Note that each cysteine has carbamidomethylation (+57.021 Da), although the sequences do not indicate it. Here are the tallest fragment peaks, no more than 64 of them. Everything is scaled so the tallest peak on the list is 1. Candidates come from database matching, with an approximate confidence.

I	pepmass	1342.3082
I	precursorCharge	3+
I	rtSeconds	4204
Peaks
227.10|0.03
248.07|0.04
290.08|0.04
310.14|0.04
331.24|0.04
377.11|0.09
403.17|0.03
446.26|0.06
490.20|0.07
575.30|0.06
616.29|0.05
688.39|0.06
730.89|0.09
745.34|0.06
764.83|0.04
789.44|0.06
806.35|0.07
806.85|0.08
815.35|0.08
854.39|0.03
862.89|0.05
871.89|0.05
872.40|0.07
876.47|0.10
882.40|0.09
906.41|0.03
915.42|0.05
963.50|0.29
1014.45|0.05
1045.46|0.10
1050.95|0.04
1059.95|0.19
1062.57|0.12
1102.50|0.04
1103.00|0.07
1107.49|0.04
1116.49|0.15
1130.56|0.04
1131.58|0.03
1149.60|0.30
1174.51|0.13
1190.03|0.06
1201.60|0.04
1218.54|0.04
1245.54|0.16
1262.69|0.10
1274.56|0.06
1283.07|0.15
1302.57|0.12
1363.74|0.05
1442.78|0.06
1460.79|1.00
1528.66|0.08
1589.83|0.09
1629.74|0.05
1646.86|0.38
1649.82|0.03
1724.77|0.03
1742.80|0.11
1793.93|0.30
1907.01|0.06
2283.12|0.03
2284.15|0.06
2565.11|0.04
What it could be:
1. TDDKGVEHYEAGPETISCEIFGEPTLSVSSTLEDALK (prob. 0.99)
Modifications: only the fixed ones
Chemical formula: C173H270N42O66S
Calculated monoisotopic mass: 4023.8783 Da
Mass error: +6.1 ppm
Share of listed intensity explained: 93%
Bond coverage: 27 of 36
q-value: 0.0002
Observed mass: 4023.903 Da
Residues whose order the peaks leave open: T1-V6, P13-E14, C18-E19, A35-K37
Assignments:
* 331.24 = y3
* 446.26 = y4
* 575.30 = y5
* 688.39 = y6
* 789.44 = y7
* 876.47 = y8
* 963.50 = y9
* 1062.57 = y10
* 1149.60 = y11
* 1262.69 = y12
* 1363.74 = y13
* 1460.79 = y14
* 730.89 = y14²⁺
* 1589.83 = y15
* 1646.86 = y16
* 1793.93 = y17
* 1907.01 = y18
* 2283.12 = y21
* 616.29 = b6
* 745.34 = b7
* 882.40 = b8
* 1045.46 = b9
* 1174.51 = b10
* 1245.54 = b11
* 1302.57 = b12
* 1528.66 = b14
* 764.83 = b14²⁺
* 815.35 = b15²⁺
* 1742.80 = b16
* 871.89 = b16²⁺
* 915.42 = b17²⁺
* 1059.95 = b19²⁺
* 1116.49 = b20²⁺
* 1190.03 = b21²⁺
* 1218.54 = b22²⁺
* 2565.11 = b23
* 1283.07 = b23²⁺
* 1131.58 = y11-H2O
* 1442.78 = y14-H2O
* 806.35 = b15-H2O²⁺
* 806.85 = b15-NH3²⁺
* 1724.77 = b16-H2O
* 862.89 = b16-H2O²⁺
* 906.41 = b17-H2O²⁺
* 1050.95 = b19-H2O²⁺
* 1107.49 = b20-H2O²⁺
* 1274.56 = b23-NH3²⁺
* 227.10 = internal-PE
* 248.07 = internal-SC
* 290.08 = internal-CE
* 377.11 = internal-SCE
* 403.17 = internal-CEI
* 490.20 = internal-ISCE
* 872.40 = b16²⁺ iso1

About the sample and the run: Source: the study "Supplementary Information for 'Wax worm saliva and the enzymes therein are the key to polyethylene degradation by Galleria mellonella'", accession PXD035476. The sample analysed here came from Galleria mellonella. Saliva diluted in Tris-Cl/NaCl/DTT/glycerol buffer; tryptic peptides separated on Easy-nLC 1000 with PepMap C18 (15 cm), 60 min gradient; Q Exactive HF, data-dependent top-15 HCD, positive mode; Sequest/Proteome Discoverer search. Conditions of this sample: material: saliva; time: larva; medium: beeswax. Proteins were proteolysed with trypsin. The mass spectrometer was Q Exactive HF.